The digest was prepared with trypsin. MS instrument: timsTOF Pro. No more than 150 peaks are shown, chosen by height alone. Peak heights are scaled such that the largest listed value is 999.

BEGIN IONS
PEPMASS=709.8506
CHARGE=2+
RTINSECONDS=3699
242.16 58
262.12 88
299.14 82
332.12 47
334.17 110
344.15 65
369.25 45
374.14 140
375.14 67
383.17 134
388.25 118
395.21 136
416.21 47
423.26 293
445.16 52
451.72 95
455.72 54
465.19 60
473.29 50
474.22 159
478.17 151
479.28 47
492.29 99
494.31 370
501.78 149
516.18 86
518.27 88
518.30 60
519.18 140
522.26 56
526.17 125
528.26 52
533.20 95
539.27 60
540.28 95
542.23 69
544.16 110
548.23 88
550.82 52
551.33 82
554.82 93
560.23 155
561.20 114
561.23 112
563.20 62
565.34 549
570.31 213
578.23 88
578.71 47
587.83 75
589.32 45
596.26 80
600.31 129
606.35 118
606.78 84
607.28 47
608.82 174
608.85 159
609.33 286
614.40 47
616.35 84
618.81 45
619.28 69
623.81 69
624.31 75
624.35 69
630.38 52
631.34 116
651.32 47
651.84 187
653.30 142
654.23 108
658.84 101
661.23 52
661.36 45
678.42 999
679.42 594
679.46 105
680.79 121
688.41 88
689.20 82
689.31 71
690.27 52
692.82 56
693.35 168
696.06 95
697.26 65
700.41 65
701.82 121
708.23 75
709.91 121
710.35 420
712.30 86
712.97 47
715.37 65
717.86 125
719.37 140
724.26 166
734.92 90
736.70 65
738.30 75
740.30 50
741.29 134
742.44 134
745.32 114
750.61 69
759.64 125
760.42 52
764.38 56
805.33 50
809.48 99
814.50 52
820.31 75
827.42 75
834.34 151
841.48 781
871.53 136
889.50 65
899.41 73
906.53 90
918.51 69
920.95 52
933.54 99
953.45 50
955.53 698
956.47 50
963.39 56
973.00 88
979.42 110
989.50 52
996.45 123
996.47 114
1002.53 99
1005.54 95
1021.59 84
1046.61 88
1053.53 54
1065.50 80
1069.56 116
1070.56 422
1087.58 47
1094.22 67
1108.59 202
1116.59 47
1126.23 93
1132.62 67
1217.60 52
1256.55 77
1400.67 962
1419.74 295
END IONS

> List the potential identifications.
{"SDFNNYLAALYK": "99%"}

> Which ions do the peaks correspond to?
y3 = 423.26, y5 = 565.34, y6 = 678.42, y7 = 841.48, y8 = 955.53, y9 = 1069.56, y10^2 = 608.82, b5 = 578.23, b6 = 741.29, b9 = 996.45, y10-17^2 = 600.31, b3-18 = 332.12, b5-17 = 561.20, b6-17 = 724.26, b9-17 = 979.42, int(LAAL) = 369.25, y6 M+1 = 679.42

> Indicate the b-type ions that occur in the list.
b5, b6 and b9.